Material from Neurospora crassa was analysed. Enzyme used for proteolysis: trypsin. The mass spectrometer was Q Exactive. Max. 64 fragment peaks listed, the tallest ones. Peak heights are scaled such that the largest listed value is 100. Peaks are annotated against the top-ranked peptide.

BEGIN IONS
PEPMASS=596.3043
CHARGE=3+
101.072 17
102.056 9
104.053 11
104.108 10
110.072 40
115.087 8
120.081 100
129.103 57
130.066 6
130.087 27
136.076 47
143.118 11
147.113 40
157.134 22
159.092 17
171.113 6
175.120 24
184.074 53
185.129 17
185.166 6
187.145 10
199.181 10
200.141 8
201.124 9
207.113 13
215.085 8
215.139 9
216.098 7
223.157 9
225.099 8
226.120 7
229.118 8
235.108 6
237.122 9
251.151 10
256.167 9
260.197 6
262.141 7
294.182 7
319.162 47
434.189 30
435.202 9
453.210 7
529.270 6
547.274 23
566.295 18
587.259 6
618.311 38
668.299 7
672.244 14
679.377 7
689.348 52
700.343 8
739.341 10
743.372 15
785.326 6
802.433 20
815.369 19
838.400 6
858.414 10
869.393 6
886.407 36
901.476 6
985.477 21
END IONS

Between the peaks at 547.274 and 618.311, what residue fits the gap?
The spacing comes out at 71.037. That corresponds to alanine (A), residue mass 71.037.

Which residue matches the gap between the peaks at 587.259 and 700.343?
The distance between the peaks is 113.084, which fits the residue mass of leucine or isoleucine (L/I), 113.084.

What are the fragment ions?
{"y1": 147.113, "y2": 262.141, "y3": 319.162, "y4": 434.189, "y5": 547.274, "y6": 618.311, "y7": 689.348, "y8": 802.433, "b2": 235.108, "b5": 587.259, "b6": 700.343, "b7": 815.369, "b8": 886.407, "b9": 985.477, "y1-18": 129.103, "y1-17": 130.087, "a2": 207.113, "a8": 858.414, "internal AV-28": 143.118, "internal LA-28": 157.134, "internal AV": 171.113, "internal LA": 185.129, "internal LD-28": 201.124, "internal SQ": 216.098, "internal HL-28": 223.157, "internal SH": 225.099, "internal LD": 229.118, "internal HL": 251.151, "internal LAA": 256.167, "internal SHLD": 453.210, "imm Q": 101.072, "imm H": 110.072, "imm F": 120.081}

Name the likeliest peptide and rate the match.
FSQSHLDAVLAALDGDK
Confidence in the match: 99%
Not ruled out: n/a

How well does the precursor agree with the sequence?
Calculated m/z 596.3039 implies an error of +0.8 ppm.

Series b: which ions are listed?
b2, b5, b6, b7, b8 and b9.

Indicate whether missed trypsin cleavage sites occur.
No missed cleavages.

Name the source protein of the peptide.
1-(5-phosphoribosyl)-5-[(5-phosphoribosylamino)methylideneamino] imidazole-4-carboxamide isomerase (his-7, Q7RXQ8), residues 113 to 129.